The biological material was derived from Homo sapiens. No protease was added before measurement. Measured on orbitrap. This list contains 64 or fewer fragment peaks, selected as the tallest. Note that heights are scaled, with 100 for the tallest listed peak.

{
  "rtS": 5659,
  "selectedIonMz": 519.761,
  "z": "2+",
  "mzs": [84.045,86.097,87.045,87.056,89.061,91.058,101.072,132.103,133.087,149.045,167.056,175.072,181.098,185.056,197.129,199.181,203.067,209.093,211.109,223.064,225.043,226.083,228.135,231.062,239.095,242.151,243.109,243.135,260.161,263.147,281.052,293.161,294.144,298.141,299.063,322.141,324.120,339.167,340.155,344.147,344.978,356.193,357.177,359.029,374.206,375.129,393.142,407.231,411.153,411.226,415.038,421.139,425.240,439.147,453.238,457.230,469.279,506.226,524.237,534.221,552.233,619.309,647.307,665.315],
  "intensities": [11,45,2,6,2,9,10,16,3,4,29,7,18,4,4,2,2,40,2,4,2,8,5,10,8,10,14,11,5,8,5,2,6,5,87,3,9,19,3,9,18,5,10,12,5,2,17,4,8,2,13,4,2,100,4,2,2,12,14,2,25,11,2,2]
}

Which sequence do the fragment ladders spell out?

The neutral mass of the precursor (m/z 519.761, 2+) is 1037.507 Da.

y ions, from the C-terminus, starting at water plus a proton (19.018):
y1 132.103: +113.085 = L/I
y2 260.161: +128.058 = Q
y3 374.206: +114.045 = N
Between the last y ion and the whole peptide (MH+): 664.31 = an unassigned stretch

Beginning at a proton (1.007), read the b ions from the N-terminus:
b2 209.093: +208.086 = maybe A + H; order not shown
b3 324.120: +115.027 = D
b4 439.147: +115.027 = D
b5 552.233: +113.086 = L/I
b6 665.315: +113.082 = L/I
MH+ - H2O - last b ion: 355.19 = an unassigned stretch

Sequence with mass gaps: [gap 208.086]DDLLNQL. Each L may be isoleucine.

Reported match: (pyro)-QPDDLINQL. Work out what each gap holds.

- (pyro)-QP: calculated 208.085, observed 208.086
Total: 1037.503 Da calculated, 1037.507 Da from the precursor.

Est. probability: 0.99
Peaks accounted for:
439.147,b4
86.097,imm(L/I)
209.093,b2
552.233,b5
181.098,a2
132.103,y1
243.109,int(NQ)
524.237,a5
84.045,a1
243.135,y2-NH3
231.062,int(DD)
357.177,y3-NH3
242.151,y2-H2O
101.072,imm(Q)
344.147,int(DDL)
324.120,b3
411.153,a4
87.056,imm(N)
356.193,y3-H2O
374.206,y3
260.161,y2
228.135,int(IN)
421.139,b4-H2O
534.221,b5-H2O
665.315,b6
647.307,b6-H2O
203.067,int(DD-CO)
469.279,y4-H2O
457.230,int(DDLI)